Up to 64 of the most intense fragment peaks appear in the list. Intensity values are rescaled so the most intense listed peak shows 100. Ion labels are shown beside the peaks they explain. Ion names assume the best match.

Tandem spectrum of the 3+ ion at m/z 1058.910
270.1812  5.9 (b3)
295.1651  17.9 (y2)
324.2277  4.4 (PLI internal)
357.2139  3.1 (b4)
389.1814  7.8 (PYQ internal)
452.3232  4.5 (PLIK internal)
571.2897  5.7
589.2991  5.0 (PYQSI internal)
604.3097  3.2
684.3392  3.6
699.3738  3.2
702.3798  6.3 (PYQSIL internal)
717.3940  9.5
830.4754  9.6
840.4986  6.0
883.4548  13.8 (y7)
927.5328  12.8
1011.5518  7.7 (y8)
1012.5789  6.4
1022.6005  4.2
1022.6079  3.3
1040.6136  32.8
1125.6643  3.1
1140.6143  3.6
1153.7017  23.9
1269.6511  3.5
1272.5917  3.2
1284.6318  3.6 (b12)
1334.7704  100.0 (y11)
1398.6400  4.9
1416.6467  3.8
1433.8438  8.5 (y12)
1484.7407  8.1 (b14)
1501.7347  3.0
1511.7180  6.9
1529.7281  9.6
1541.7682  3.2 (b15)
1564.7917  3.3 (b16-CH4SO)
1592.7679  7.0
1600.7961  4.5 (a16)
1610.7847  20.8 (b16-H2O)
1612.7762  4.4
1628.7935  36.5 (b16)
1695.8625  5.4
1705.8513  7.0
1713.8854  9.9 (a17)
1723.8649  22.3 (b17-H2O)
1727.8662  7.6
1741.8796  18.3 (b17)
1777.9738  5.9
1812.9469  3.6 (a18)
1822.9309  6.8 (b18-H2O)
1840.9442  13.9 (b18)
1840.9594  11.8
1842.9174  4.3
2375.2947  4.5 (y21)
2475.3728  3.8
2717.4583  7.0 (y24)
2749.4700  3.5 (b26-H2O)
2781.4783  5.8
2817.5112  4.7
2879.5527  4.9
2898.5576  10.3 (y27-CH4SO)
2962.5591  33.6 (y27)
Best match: LVGSTNEVM(+15.99)SLHLSGSLVPLIKPYQSILY (near certain)
Chemical formula: C145H236N34O43S
Theoretical neutral mass: 3173.7046 Da
Intensity explained: 63%
Backbone bonds with an ion: 14 of 28
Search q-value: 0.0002
Observed mass: 3173.708 Da
Residues whose order the peaks leave open: L1-V2, N6-V8, M9-H12, L13-S14, P19-I21, P23-I27, L28-Y29

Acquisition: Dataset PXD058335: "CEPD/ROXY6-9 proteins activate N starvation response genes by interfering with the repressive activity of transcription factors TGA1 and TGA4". Taxonomy: Arabidopsis thaliana. Recorded for this sample: strain: Col-0; material: root; treatment: biotin 150 µM, 1 h; extract: streptavidin pull-down of biotinylated proteins. The protein sample was treated with trypsin for digestion. Instrument = Q Exactive HF. The software merged each recognised isotope cluster into one peak at charge 1.